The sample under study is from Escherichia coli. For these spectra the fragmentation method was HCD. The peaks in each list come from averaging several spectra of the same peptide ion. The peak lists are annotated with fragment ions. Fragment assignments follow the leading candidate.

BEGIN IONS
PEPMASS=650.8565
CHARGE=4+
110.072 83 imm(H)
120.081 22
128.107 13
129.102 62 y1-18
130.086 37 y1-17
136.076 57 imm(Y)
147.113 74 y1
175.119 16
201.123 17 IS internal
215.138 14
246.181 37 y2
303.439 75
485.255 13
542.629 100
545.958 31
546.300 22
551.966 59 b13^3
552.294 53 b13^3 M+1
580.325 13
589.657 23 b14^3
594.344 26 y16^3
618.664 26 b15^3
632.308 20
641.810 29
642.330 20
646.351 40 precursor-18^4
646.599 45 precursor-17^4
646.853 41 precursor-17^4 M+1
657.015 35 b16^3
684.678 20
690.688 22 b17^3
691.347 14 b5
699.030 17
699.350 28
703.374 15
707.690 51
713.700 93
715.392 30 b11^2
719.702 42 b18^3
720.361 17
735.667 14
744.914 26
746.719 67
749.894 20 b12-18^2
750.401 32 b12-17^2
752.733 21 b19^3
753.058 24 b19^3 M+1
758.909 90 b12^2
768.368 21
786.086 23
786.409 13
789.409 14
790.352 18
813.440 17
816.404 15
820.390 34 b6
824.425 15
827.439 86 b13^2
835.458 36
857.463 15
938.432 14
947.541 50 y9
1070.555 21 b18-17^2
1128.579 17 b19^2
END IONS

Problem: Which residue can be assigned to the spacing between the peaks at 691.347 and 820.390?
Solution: The interval measures 129.043 and matches glutamate (E), residue mass 129.043.

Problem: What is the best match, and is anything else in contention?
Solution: RLYEEEIRVLQSHISDTSVVVK
Certainty: confident, 99%

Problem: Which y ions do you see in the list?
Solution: y1, y2, y9 and y16.

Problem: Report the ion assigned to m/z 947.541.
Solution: m/z 947.541 corresponds to y9, i.e. the last 9 residues (ISDTSVVVK), charge 1+.

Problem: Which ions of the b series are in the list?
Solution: b5, b6, b11, b12, b13, b14, b15, b16, b17, b18 and b19.